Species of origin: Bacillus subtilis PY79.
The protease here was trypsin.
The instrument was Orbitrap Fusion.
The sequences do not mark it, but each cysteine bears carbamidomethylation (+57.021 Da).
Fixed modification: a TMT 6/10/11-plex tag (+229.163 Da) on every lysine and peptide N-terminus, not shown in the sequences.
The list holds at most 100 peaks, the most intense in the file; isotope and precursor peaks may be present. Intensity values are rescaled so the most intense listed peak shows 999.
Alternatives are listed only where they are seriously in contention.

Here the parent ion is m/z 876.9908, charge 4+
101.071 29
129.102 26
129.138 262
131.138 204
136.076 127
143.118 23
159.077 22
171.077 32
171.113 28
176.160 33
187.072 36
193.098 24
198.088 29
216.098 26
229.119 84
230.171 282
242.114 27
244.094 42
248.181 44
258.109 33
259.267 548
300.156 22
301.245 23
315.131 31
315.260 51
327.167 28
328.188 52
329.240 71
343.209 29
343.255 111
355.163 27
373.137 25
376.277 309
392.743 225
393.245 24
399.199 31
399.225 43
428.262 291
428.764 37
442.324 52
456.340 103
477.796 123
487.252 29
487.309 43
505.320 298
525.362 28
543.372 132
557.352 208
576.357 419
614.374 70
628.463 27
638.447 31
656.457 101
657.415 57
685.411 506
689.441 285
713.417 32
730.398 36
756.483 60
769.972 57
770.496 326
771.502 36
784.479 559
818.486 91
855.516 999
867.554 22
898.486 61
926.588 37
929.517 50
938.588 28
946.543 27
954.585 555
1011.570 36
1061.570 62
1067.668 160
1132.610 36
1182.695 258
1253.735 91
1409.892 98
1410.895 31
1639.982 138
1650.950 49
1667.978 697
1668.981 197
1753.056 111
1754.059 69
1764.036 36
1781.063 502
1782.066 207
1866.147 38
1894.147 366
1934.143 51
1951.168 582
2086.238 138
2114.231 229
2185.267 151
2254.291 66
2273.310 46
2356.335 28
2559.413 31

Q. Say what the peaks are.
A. 376.277 (y1 +K), 505.320 (y2 +E), 576.357 (y3 +A), 689.441 (y4 +L), 818.486 (y5 +E), 946.543 (y6 +Q), 1061.570 (y7 +D), 1132.610 (y8 +A), 343.255 (b1 +I), 456.340 (b2 +I), 543.372 (b3 +S), 656.457 (b4 +I), 770.496 (b5 +N), 867.554 (b6 +P), 938.588 (b7 +A), 1409.892 (b9 +NK), 769.972 (b10^2 +E), 1667.978 (b11 +E), 1781.063 (b12 +I), 1894.147 (b13 +I), 1951.168 (b14 +G), 2114.231 (b15 +Y), 2185.267 (b16 +A), 2559.413 (b20), 487.309 (y2-H2O), 929.517 (y6-NH3), 525.362 (b3-H2O), 638.447 (b4-H2O), 1650.950 (b11-NH3), 1764.036 (b12-NH3), 1934.143 (b14-NH3), 2254.291 (b17-H2O), 2356.335 (b18-NH3), 315.260 (a1), 628.463 (a4), 1639.982 (a11), 1866.147 (a13), 2086.238 (a15), 143.118 (int IG-CO), 159.077 (int AS), 171.113 (int IG), 187.072 (int AD), 216.098 (int DQ-CO), 244.094 (int DQ), 258.109 (int QE), 315.131 (int ADQ), 373.137 (int DQE), 730.398 (int NKEE), 898.486 (int PANKEE), 101.071 (imm Q), 136.076 (imm Y), 230.171 (tag ion), 129.138 (reporter), 131.138 (reporter), 771.502 (b5 isotope), 1410.895 (b9 isotope), 1668.981 (b11 isotope), 1782.066 (b12 isotope)

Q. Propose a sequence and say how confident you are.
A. IISINPANKEEIIGYASTADQELAEK (prob. 99%)